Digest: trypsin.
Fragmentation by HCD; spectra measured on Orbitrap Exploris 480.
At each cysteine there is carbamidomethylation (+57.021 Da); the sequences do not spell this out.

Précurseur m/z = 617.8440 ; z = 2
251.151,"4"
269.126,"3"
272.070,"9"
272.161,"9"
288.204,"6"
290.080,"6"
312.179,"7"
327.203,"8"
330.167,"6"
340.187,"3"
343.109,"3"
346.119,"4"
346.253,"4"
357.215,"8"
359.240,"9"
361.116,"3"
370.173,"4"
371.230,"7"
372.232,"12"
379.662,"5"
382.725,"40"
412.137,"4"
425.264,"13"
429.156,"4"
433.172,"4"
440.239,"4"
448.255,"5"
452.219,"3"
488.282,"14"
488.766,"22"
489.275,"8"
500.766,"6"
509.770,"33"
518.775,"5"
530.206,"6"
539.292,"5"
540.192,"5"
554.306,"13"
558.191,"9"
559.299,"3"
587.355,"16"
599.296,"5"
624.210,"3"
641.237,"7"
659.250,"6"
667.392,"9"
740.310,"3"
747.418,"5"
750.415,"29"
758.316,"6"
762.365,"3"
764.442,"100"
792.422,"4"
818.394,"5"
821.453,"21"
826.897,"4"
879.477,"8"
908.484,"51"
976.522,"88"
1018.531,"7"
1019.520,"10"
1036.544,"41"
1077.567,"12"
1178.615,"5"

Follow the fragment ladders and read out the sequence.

Since the precursor at m/z 617.8440 has charge 2+, its neutral mass is 1233.673 Da.

y series, reading in from the C-terminus, initial value water plus a proton (19.018):
y2 288.204: +269.186 = a gap that fits L/I + R (order open)
y3 359.240: +71.036 = A
y4 488.282: +129.042 = E
y5 587.355: +99.073 = V
y6 750.415: +163.060 = Y
y7 821.453: +71.038 = A
y8 908.484: +87.031 = S
y9 1036.544: +128.060 = Q
Last y -> MH+ (whole peptide): 198.14 = a gap consistent with V + V

What the steps support is [198.14 Da]QSAYVEA[269.186 Da]; they leave the rest open.

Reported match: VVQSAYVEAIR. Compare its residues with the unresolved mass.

198.14 = VV (calculated 198.137)
269.186 = IR (calculated 269.185)
The peptide's calculated mass is 1233.672 Da.

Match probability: 99%
Interpreted peaks: {"288.204": "y2", "359.240": "y3", "488.282": "y4", "587.355": "y5", "750.415": "y6", "821.453": "y7", "908.484": "y8", "1036.544": "y9", "518.775": "y9(2+)", "327.203": "b3", "1018.531": "y9-18", "1019.520": "y9-17", "509.770": "y9-18(2+)", "559.299": "y10-18(2+)"}